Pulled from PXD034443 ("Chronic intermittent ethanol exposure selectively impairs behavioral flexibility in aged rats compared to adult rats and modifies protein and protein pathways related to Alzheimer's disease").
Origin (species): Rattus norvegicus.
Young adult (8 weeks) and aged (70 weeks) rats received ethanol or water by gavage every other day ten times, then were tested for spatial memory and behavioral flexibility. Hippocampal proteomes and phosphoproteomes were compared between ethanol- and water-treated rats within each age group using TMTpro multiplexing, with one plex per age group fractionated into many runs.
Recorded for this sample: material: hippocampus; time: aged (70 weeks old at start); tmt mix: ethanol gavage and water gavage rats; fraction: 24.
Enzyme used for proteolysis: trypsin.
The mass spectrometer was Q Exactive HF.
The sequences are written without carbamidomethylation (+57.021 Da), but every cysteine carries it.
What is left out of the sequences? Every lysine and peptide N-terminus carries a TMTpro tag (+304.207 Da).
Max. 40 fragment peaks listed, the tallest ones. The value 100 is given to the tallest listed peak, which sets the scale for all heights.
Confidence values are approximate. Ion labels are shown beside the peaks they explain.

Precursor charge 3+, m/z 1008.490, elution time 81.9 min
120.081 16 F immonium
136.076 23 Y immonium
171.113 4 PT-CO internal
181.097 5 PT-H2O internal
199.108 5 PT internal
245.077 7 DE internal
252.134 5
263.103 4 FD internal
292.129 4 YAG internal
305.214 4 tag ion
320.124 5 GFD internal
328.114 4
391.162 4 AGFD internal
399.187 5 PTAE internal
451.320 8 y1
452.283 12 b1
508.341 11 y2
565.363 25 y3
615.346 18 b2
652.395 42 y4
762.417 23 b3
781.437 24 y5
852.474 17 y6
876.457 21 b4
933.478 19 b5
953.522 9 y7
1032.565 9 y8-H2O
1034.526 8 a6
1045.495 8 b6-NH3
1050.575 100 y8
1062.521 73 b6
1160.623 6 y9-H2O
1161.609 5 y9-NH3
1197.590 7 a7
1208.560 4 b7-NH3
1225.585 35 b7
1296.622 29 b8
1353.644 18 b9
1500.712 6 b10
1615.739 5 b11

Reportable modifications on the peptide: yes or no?
No reportable modification.

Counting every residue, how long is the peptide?
Peptide length = 22 residues.

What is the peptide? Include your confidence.
FYFNGEYAGFDETQPTAESGGK 0.99

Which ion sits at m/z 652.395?
m/z 652.395: y4, the last 4 residues (SGGK), charge 1+.